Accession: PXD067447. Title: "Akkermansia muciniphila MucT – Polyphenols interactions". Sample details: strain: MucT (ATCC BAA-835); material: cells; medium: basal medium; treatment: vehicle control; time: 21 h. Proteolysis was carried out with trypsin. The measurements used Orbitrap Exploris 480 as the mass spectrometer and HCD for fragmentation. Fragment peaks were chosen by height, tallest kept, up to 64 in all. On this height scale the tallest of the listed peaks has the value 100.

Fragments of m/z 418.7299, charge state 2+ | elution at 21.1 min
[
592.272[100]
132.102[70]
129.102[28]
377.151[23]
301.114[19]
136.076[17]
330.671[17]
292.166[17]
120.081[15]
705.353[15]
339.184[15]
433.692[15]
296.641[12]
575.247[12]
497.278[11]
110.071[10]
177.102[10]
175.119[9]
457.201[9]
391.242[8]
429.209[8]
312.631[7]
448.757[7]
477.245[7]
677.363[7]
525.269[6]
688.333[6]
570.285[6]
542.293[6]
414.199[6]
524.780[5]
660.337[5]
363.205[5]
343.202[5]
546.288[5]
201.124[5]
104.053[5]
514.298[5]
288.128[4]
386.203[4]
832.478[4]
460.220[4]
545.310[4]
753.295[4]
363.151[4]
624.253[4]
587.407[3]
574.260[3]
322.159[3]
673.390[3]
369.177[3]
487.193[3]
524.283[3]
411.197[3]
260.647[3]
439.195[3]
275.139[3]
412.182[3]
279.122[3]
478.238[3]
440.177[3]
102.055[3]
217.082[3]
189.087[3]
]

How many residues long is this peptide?
7 residues in total.

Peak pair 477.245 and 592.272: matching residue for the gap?
The interval measures 115.027 and matches aspartate (D), residue mass 115.027.

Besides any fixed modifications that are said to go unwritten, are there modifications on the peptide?
Negative.

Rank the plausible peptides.
YKANDIL - 0.99

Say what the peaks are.
132.102,y1
673.390,y6
292.166,b2
363.205,b3
477.245,b4
592.272,b5
296.641,b5^2+
705.353,b6
275.139,b2-NH3
460.220,b4-NH3
574.260,b5-H2O
575.247,b5-NH3
288.128,b5-NH3^2+
688.333,b6-NH3
677.363,a6
301.114,internal-AND
414.199,internal-ANDI
429.209,internal-KAND
136.076,Y immonium

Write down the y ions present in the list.
y1 and y6.